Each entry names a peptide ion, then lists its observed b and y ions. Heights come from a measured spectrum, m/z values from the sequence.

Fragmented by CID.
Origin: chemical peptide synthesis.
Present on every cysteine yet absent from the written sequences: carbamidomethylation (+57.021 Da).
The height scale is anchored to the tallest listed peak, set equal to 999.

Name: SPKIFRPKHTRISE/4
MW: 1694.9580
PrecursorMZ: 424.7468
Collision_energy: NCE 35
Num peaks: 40
148.060 125 y1
157.097 85 b3²⁺
185.092 151 b2
235.092 44 y2
248.133 2 y6³⁺
276.169 16 b7³⁺
287.173 14 b5²⁺
303.166 28 y5²⁺
313.187 52 b3
318.868 208 b8³⁺
323.182 8 y8³⁺
348.177 32 y3
364.554 144 b9³⁺
365.224 181 b6²⁺
371.696 953 y6²⁺
375.216 56 y9³⁺
413.750 191 b7²⁺
426.271 15 b4
435.743 54 y7²⁺
450.270 278 b11³⁺
461.933 34 y11³⁺
477.798 999 b8²⁺
484.270 44 y8²⁺
487.965 111 b12³⁺
504.632 492 y12³⁺
536.983 168 y13³⁺
546.327 55 b9²⁺
562.320 70 y9²⁺
573.340 41 b5
605.325 332 y5
635.854 112 y10²⁺
674.902 36 b11²⁺
692.396 150 y11²⁺
729.441 23 b6
731.444 8 b12²⁺
742.384 46 y6
756.444 26 y12²⁺
826.493 1 b7
954.588 5 b8
967.532 2 y8

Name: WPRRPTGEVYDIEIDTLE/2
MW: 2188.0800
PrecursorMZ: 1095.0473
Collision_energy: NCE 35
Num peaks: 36
362.192 1 y3
440.240 7 b3
477.219 4 y4
540.291 7 b9²⁺
590.303 10 y5
596.342 18 b4
621.823 17 b10²⁺
679.336 502 b11²⁺
719.346 12 y6
735.878 26 b12²⁺
794.442 9 b6
800.399 145 b13²⁺
832.430 54 y7
851.464 14 b7
856.941 36 b14²⁺
875.431 6 y15²⁺
914.455 999 b15²⁺
947.457 26 y8
953.481 163 y16²⁺
964.979 30 b16²⁺
980.506 30 b8
1002.008 28 y17²⁺
1021.521 110 b17²⁺
1079.574 24 b9
1209.589 13 y10
1242.638 19 b10
1338.631 11 y11
1357.665 131 b11
1395.653 3 y12
1470.749 12 b12
1496.700 5 y13
1593.753 12 y14
1599.791 1 b13
1749.854 45 y15
1827.902 2 b15
1905.955 1 y16

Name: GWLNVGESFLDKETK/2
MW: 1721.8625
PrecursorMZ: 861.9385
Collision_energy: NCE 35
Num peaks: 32
244.108 20 b2
248.160 21 y2
357.192 43 b3
377.203 37 y3
471.235 44 b4
484.258 7 y8²⁺
505.298 169 y4
570.303 132 b5
577.290 35 y10²⁺
620.325 101 y5
626.825 66 y11²⁺
683.846 267 y12²⁺
733.409 83 y6
738.362 25 b13²⁺
740.388 476 y13²⁺
756.367 39 b7
788.886 42 b14²⁺
833.428 81 y14²⁺
843.400 95 b8
880.477 74 y7
967.509 275 y8
990.468 21 b9
1096.552 108 y9
1103.552 25 b10
1153.573 999 y10
1218.579 97 b11
1252.642 211 y11
1346.674 24 b12
1366.685 179 y12
1475.717 171 b13
1479.769 41 y13
1576.764 57 b14

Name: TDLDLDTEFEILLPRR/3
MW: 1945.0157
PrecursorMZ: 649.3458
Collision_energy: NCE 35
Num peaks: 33
214.640 1 y3²⁺
217.082 47 b2
271.182 3 y4²⁺
327.724 1 y5²⁺
330.166 25 b3
331.220 4 y2
384.266 3 y6²⁺
428.273 10 y3
445.193 48 b4
448.787 2 y7²⁺
522.322 20 y8²⁺
541.357 6 y4
558.277 36 b5
586.843 18 y9²⁺
637.367 106 y10²⁺
654.441 1 y5
673.304 9 b6
694.880 204 y11²⁺
751.422 213 y12²⁺
767.525 1 y6
774.352 2 b7
808.936 364 y13²⁺
865.478 999 y14²⁺
886.459 2 b15²⁺
903.394 2 b8
922.991 62 y15²⁺
1043.636 1 y8
1050.463 1 b9
1179.505 1 b10
1292.589 1 b11
1388.753 1 y11
1405.673 1 b12
1518.757 1 b13

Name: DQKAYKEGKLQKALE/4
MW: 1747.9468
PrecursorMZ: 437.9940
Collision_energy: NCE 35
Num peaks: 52
148.060 137 y1
186.598 12 b3²⁺
222.116 9 b4²⁺
244.093 73 b2
245.466 18 b6³⁺
261.145 35 y2
277.176 4 y7³⁺
294.671 4 y5²⁺
296.183 7 y8³⁺
303.648 5 b5²⁺
332.182 10 y3
339.198 18 y9³⁺
350.186 52 b9³⁺
351.213 71 y6²⁺
367.695 23 b6²⁺
372.188 25 b3
381.896 55 y10³⁺
387.880 30 b10³⁺
415.261 48 y7²⁺
430.566 4 b11³⁺
432.217 1 b7²⁺
443.225 41 b4
443.771 95 y8²⁺
460.277 355 y4
460.727 355 b8²⁺
473.265 43 b12³⁺
496.944 482 b13³⁺
508.293 304 y9²⁺
524.775 85 b9²⁺
534.638 999 b14³⁺
545.314 44 y14³⁺
572.340 120 y10²⁺
581.317 26 b10²⁺
588.335 70 y5
606.288 83 b5
645.346 29 b11²⁺
653.872 49 y11²⁺
689.390 97 y12²⁺
701.419 47 y6
709.394 36 b12²⁺
734.383 17 b6
744.912 32 b13²⁺
753.438 5 y13²⁺
801.454 1 b14²⁺
817.467 1 y14²⁺
829.514 2 y7
863.426 3 b7
886.536 4 y8
920.447 1 b8
1015.578 3 y9
1048.542 1 b9
1143.673 1 y10

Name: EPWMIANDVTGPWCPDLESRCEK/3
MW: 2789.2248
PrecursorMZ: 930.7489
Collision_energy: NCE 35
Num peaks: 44
276.155 3 y2
404.685 6 y6²⁺
413.182 5 b3
436.186 2 y3
461.227 12 y7²⁺
518.740 9 y8²⁺
544.222 10 b4
567.266 90 y9²⁺
592.287 5 y4
647.282 60 y10²⁺
657.307 13 b5
679.319 12 y5
728.344 20 b6
740.321 19 y11²⁺
788.848 99 y12²⁺
808.362 24 y6
817.359 269 y13²⁺
867.882 258 y14²⁺
917.417 100 y15²⁺
921.446 71 y7
957.413 1 b8
974.930 48 y16²⁺
1031.952 298 y17²⁺
1036.473 4 y8
1056.482 14 b9
1067.470 999 y18²⁺
1124.012 306 y19²⁺
1133.526 16 y9
1157.530 9 b10
1178.030 3 b20²⁺
1189.532 62 y20²⁺
1214.551 10 b11
1258.046 22 b21²⁺
1282.572 8 y21²⁺
1293.556 1 y10
1322.567 10 b22²⁺
1479.635 6 y11
1497.683 2 b13
1576.688 2 y12
1633.710 1 y13
1657.714 1 b14
1754.766 1 b15
1869.793 1 b16
1982.878 1 b17

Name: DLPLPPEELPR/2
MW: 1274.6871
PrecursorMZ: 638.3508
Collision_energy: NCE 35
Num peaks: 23
229.118 14 b2
272.172 12 y2
322.174 3 y5²⁺
326.171 100 b3
370.701 5 y6²⁺
385.256 6 y3
419.227 254 y7²⁺
439.255 166 b4
475.769 1 y8²⁺
514.298 4 y4
524.295 999 y9²⁺
536.308 7 b5
580.837 17 y10²⁺
633.361 1 b6
643.341 1 y5
740.394 17 y6
762.403 3 b7
837.446 497 y7
891.446 5 b8
950.531 14 y8
1004.530 15 b9
1047.583 30 y9
1101.583 2 b10

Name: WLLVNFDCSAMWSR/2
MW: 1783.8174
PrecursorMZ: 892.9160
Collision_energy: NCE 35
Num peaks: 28
262.151 48 y2
300.171 191 b2
413.255 224 b3
448.230 249 y3
449.189 57 y7²⁺
512.323 157 b4
579.271 214 y4
580.237 59 y9²⁺
626.366 47 b5
637.258 54 y10²⁺
650.308 113 y5
737.340 147 y6
743.334 272 y12²⁺
773.434 96 b6
799.876 69 y13²⁺
897.371 88 y7
1012.398 497 y8
1048.492 36 b8
1135.524 53 b9
1159.466 360 y9
1206.561 64 b10
1273.509 999 y10
1337.602 112 b11
1372.577 370 y11
1485.661 261 y12
1523.681 75 b12
1598.745 5 y13
1610.713 21 b13

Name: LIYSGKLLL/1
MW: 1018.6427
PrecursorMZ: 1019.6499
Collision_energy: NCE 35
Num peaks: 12
358.270 2 y3
390.239 13 b3
477.271 26 b4
486.365 21 y4
534.292 34 b5
543.386 26 y5
630.419 55 y6
662.387 493 b6
775.471 738 b7
793.482 93 y7
888.555 999 b8
906.566 19 y8